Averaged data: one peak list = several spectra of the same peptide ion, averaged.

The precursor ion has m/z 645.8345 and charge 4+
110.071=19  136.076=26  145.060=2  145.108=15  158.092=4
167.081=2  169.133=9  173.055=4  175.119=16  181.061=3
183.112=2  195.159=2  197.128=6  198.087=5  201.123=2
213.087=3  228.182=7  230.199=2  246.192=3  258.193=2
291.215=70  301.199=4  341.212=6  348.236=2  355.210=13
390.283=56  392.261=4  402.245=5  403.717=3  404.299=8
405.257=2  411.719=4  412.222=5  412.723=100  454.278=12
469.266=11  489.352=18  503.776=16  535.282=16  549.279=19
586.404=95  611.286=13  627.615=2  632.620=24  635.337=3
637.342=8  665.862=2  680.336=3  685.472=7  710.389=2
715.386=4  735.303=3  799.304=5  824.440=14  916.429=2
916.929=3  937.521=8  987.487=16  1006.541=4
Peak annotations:
imm(H)	110.07
imm(Y)	136.08
tag ion	145.11
int(VP-CO)	169.13
int(VP)	197.13
y1	291.22
b3 2+	355.21
y2	390.28
b4-H2O 2+	403.72
b4 2+	412.72
b5 2+	469.27
y3	489.35
b6 2+	549.28
y4	586.40
b13 3+	632.62
y5	685.47
b4	824.44
b5	937.52
Leading candidate: [iTRAQ4plex]-K[iTRAQ4plex]YEDIC[Carbamidomethyl]PTSHNM[Oxidation]DVPVVK[iTRAQ4plex] - 0.99
PTMs: an iTRAQ 4-plex tag on the N-terminus, an iTRAQ 4-plex tag on K1, carbamidomethylation on C6, oxidation on M12 and an iTRAQ 4-plex tag on K18 | Formula: C104[13C]9H182N27[15N]3O34S2 | Theoretical neutral mass: 2579.3089 Da | Explained intensity: 71%

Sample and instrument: The analysed material came from Plasmodium falciparum. The fragmentation method was HCD.